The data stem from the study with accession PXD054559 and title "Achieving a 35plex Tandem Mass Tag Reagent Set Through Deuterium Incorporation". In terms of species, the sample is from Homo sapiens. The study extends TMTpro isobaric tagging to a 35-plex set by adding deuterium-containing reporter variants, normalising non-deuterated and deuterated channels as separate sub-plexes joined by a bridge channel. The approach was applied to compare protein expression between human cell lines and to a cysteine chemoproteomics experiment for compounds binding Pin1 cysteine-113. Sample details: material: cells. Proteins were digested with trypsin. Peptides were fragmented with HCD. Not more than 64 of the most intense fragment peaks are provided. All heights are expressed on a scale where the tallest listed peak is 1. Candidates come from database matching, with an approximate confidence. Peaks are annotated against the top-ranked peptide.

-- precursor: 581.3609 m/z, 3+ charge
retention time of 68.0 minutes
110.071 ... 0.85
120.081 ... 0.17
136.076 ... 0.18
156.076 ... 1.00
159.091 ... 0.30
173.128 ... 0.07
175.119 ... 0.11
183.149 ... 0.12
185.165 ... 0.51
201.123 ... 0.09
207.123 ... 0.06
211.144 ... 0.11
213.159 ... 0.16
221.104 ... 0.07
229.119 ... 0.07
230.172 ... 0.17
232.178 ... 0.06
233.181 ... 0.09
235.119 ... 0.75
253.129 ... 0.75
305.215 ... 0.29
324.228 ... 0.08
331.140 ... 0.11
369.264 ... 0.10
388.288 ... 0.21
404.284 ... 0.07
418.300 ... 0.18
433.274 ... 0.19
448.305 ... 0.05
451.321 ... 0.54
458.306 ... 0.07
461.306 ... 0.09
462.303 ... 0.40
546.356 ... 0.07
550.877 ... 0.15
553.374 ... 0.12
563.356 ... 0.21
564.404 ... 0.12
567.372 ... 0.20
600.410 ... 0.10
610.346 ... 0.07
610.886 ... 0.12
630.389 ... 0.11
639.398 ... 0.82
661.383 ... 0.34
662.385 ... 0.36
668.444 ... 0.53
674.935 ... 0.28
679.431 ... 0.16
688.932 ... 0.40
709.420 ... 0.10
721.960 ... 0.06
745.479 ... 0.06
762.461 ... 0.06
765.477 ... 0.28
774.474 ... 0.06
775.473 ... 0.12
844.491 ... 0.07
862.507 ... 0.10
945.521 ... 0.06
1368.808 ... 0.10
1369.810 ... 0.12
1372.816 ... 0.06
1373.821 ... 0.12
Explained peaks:
immonium H	110.071
y1	156.076
immonium W	159.091
y2-18	235.119
y2	253.129
whole tag	305.215
b1^2	369.264
b2^2	462.303
b4^2	567.372
b5^2	610.886
b6-18^2	630.389
b6^2	639.398
b7^2	688.932
b8^2	745.479
Best candidate: (+304.21)-K(+304.21)WPISGVLPH
Certainty: confident, 99%
Modifications: a TMTpro tag on the N-terminus and a TMTpro tag on K1; Molecular formula: C71[13C]14H134N16[15N]4O18; Calculated monoisotopic mass: 1741.0536 Da; Precursor mass error: +4.2 ppm; Share of listed intensity explained: 45%; Source protein: GDH/6PGL endoplasmic bifunctional protein (H6PD, O95479); Species: Homo sapiens; Precursor neutral mass: 1741.061 Da; Order not shown by the fragments: P3-I4